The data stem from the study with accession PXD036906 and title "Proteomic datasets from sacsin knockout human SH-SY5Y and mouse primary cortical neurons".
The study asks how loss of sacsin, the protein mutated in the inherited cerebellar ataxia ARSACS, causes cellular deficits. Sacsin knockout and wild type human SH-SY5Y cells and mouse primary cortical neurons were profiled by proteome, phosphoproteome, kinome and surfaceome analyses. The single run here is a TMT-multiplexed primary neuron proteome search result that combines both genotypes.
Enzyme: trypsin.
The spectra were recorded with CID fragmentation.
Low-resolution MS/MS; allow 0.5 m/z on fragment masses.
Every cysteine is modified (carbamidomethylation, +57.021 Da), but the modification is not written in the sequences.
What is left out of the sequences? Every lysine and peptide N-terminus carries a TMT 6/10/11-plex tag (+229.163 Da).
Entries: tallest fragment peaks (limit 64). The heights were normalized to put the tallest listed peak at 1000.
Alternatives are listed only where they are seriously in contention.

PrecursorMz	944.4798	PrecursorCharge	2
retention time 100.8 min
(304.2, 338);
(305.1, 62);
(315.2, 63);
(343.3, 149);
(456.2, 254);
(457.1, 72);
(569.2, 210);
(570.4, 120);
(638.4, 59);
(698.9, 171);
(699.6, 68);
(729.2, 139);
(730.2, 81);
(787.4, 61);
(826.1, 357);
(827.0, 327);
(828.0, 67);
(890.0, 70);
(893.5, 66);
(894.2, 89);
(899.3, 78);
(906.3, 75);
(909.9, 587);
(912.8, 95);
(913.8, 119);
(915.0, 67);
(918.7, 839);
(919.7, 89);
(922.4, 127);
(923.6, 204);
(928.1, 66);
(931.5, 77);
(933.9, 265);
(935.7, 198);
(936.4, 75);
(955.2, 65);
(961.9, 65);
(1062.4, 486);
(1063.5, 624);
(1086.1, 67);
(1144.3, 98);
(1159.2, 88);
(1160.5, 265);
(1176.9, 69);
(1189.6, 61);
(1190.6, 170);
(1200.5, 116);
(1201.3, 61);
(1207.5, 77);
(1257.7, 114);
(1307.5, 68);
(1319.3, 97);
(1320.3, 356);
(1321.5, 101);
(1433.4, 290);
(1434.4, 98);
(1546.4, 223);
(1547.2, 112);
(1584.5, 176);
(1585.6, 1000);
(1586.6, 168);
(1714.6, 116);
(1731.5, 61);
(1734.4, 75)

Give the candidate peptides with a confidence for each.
{"ILLCGFEPFYDER": "99%"}

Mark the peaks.
1062.4 b7, 826.1 y6, 304.2 y2, 456.2 b2, 569.2 b3, 1584.5 b11, 343.3 b1, 729.2 y5 or b4, 1319.3 y10, 1159.2 y9, 457.1 b2 M+1, 955.2 y7, 315.2 a1

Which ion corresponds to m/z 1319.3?
The peak at m/z 1319.3 is the ion y10, which here means the last 10 residues (CGFEPFYDER), charge 1+.

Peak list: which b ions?
b1, b2, b3, b7 and b11.

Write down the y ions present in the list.
y2, y6, y7, y9 and y10.